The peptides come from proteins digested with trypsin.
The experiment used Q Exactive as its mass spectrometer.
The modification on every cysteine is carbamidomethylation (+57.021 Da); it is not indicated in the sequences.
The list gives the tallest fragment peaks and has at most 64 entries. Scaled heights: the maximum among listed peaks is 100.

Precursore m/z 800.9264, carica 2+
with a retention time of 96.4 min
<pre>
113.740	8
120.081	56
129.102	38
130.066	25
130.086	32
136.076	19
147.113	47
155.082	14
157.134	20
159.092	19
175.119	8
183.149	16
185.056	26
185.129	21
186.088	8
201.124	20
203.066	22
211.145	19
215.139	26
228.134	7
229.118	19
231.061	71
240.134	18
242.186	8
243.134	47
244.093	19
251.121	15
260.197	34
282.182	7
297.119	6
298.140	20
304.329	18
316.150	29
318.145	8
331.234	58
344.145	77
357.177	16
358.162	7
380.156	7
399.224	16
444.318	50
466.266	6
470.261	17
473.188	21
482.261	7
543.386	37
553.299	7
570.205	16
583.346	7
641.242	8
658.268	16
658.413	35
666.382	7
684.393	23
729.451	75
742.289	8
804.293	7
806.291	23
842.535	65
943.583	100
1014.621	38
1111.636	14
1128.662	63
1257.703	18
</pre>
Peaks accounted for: y9 (943.583), b3 (344.145), y7 (729.451), b2 (231.061), y8 (842.535), y11 (1128.662), y3 (331.234), y4 (444.318), int(LE) (243.134), y1 (147.113), y1-H2O (129.102), y10 (1014.621), y5 (543.386), y6 (658.413), y2 (260.197), y1-NH3 (130.086), a3 (316.150), int(TL) (215.139), a2 (203.066), b4 (473.188), int(LA) (185.129), int(DL-CO) (201.124), int(LA-CO) (157.134), int(DL) (229.118), int(EN) (244.093), y12 (1257.703), b5-NH3 (570.205), b6 (658.268), int(LADV) (399.224), int(LEN) (357.177), y11-NH3 (1111.636), b7-NH3 (742.289), int(NA) (186.088), b6-NH3 (641.242), y2-H2O (242.186), int(DLE) (358.162)
First choice: DDLENATLADVLALK
Confidence in the match: secure, 99%
Modifications: none | Calculated monoisotopic mass: 1599.8356 Da | Mass error: +1.7 ppm | Backbone bonds with an ion: 13 of 14 | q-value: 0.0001 | Measured neutral mass: 1599.838 Da | Residues the ladder does not order: none